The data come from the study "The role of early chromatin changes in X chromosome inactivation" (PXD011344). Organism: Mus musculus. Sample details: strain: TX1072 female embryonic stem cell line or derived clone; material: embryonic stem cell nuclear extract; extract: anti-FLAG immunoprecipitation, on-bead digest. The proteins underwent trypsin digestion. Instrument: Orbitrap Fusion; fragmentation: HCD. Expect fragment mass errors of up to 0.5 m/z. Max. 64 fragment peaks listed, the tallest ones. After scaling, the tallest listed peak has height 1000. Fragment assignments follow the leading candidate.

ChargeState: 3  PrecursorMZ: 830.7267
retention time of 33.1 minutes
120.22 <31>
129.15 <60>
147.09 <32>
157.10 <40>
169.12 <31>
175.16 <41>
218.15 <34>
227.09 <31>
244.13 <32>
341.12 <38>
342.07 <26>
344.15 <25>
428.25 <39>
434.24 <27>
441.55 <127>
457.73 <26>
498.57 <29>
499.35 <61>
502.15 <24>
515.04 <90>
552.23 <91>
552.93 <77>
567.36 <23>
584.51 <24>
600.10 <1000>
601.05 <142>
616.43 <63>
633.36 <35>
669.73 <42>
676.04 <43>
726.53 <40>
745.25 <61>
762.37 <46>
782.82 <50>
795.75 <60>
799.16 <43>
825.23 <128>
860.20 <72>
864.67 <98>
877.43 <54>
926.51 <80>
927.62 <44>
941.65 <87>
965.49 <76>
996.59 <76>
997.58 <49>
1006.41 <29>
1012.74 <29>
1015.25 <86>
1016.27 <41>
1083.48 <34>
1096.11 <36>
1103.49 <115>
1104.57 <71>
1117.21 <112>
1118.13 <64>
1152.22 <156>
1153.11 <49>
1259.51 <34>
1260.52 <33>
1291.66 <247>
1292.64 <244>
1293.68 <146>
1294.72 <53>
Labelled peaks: imm. F (120.22) | y1-H2O (157.10) | y1 (175.16) | y9^2 (552.23) | y5 (633.36) | y6 (762.37) | b15^2 (864.67) | y7 (877.43) | y15^2 (941.65) | y8 (1006.41) | y16^2 (1015.25) | y9 (1103.49) | y9 iso1 (1104.57) | y18^2 (1117.21) | b11 (1259.51) | b11 iso1 (1260.52)
Peptide matches:
1) SGLGFFYKDEDKPEDEMAQKR, probability 99%
Modified residues: none
Molecular formula: C109H164N28O37S
Monoisotopic mass: 2489.1533 Da
Precursor mass error: +2.0 ppm
Explained intensity: 20%
From protein: Calmodulin-regulated spectrin-associated protein 3 (Camsap3, Q80VC9)
Position in protein: 881-901
Species: Mus musculus
Order taken from the database: S1-L3, G4-F5, Y7-D11, M17-K20